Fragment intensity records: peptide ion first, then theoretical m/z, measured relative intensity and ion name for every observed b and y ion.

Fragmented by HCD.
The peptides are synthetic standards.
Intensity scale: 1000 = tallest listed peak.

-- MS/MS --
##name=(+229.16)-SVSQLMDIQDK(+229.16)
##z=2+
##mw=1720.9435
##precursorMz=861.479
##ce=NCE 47
Product m/z, Height, assignment
317.202, 1000, b1
376.276, 640, y1
416.271, 390, b2
491.303, 140, y2
503.303, 400, b3
619.361, 100, y3
631.361, 450, b4
732.445, 70, y4
744.445, 160, b5
847.472, 50, y5
875.486, 40, b6
978.513, 20, y6
990.513, 180, b7
1091.597, 10, y7
1103.597, 10, b8

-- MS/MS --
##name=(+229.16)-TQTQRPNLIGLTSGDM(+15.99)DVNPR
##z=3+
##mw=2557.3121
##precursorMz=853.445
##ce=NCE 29
Product m/z, Height, assignment
175.119, 133, y1
272.172, 267, y2
331.218, 111, b1
386.215, 67, y3
422.746, 222, b5 2+
459.276, 89, b2
485.283, 1000, y4
528.293, 67, b7 2+
560.324, 67, b3
584.835, 133, b8 2+
600.310, 89, y5
641.377, 200, b9 2+
669.888, 200, b10 2+
688.383, 111, b4
726.430, 244, b11 2+
747.345, 178, y6
776.954, 178, b12 2+
820.470, 156, b13 2+
844.484, 222, b5
848.981, 67, b14 2+
906.494, 778, b15 2+
919.394, 44, y8
1000.005, 44, y18 2+
1037.526, 267, b17 2+
1055.579, 89, b7
1087.060, 44, b18 2+
1107.474, 67, y10
1144.081, 89, b19 2+
1192.608, 89, b20 2+
1277.579, 111, y12
1390.663, 22, y13
1714.843, 22, y16

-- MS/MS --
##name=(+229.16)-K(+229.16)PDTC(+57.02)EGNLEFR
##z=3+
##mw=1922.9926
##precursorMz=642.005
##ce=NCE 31
Product m/z, Height, assignment
175.119, 160, y1
294.218, 330, b1 2+
322.187, 620, y2
400.258, 1000, b3 2+
450.781, 40, b4 2+
451.230, 20, y3
530.797, 60, b5 2+
564.314, 20, y4
587.428, 100, b1
595.318, 120, b6 2+
623.829, 50, b7 2+
669.293, 40, y11 2+
680.850, 220, b8 2+
735.378, 70, y6
737.392, 130, b9 2+
799.508, 20, b3
801.914, 380, b10 2+
864.421, 30, y7
875.448, 50, b11 2+
1024.452, 30, y8
1125.499, 180, y9
1240.526, 10, y10
1337.579, 110, y11

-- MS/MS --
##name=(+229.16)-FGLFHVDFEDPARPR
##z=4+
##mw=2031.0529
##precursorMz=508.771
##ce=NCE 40
Product m/z, Height, assignment
175.119, 60, y1
250.159, 10, y4 2+
272.172, 90, y2
298.685, 1000, y5 2+
356.198, 30, y6 2+
377.239, 50, b1
416.239, 80, b5 2+
434.260, 210, b2
465.774, 10, b6 2+
494.254, 80, y8 2+
499.310, 20, y4
523.287, 110, b7 2+
547.344, 400, b3
551.767, 60, y9 2+
596.363, 90, y5
601.302, 50, y10 2+
694.413, 390, b4
711.390, 10, y6
831.471, 20, b5

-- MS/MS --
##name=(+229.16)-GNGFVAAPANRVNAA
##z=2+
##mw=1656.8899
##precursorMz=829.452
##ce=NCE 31
Product m/z, Height, assignment
287.192, 238, b1
401.235, 270, b2
458.256, 238, b3
530.305, 63, y5
605.324, 635, b4
642.854, 238, b11 2+
704.393, 667, b5
749.410, 286, b13 2+
775.430, 667, b6
784.928, 127, b14 2+
812.437, 920, y8
846.467, 1000, b7
883.474, 349, y9
954.512, 571, y10
1014.557, 63, b9
1053.580, 317, y11
1128.600, 79, b10
1200.648, 79, y12
1257.670, 111, y13

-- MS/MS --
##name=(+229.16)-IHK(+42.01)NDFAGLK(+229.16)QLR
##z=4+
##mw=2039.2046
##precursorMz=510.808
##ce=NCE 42
Product m/z, Height, assignment
175.119, 310, y1
240.660, 60, b2 2+
288.203, 50, y2
325.713, 180, b3 2+
343.254, 1000, b1
382.734, 240, b4 2+
387.263, 50, y4 2+
416.262, 50, y3
440.248, 380, b5 2+
443.805, 40, y5 2+
472.316, 320, y6 2+
480.313, 630, b2
507.835, 450, y7 2+
513.782, 30, b6 2+
549.301, 10, b7 2+
566.660, 10, y12 3+
581.369, 430, y8 2+
638.882, 170, y9 2+
650.419, 40, b3
695.904, 160, y10 2+
764.462, 10, b4
773.519, 20, y4
780.957, 30, y11 2+
879.489, 20, b5
943.625, 30, y6
1014.662, 20, y7